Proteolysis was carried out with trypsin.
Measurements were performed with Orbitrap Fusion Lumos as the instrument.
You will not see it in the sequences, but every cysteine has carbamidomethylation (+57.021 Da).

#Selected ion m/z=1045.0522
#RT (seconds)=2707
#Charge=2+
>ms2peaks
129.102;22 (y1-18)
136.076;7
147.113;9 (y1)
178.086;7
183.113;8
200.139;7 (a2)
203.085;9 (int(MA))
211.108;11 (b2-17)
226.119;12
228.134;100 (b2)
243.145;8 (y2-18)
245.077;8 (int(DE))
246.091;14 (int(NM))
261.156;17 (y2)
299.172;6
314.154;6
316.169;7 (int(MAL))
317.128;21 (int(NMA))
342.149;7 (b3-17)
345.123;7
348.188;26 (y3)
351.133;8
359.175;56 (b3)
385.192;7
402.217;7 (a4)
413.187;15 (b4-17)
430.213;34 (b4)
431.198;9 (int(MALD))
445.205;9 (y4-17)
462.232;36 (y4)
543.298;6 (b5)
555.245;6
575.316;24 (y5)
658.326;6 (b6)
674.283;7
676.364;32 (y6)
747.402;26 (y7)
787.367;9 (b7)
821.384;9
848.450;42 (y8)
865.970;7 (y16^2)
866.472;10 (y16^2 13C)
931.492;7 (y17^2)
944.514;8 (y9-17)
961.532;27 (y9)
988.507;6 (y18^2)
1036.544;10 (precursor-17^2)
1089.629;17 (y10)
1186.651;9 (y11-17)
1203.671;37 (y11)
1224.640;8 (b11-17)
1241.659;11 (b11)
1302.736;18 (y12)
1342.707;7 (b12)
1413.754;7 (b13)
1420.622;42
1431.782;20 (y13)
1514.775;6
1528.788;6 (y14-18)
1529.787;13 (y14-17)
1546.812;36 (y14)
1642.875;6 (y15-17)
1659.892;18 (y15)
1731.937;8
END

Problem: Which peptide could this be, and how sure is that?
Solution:
- LNMALDEVNKLTATLNSNK | 0.99

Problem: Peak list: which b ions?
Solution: b2, b3, b4, b5, b6, b7, b11, b12 and b13.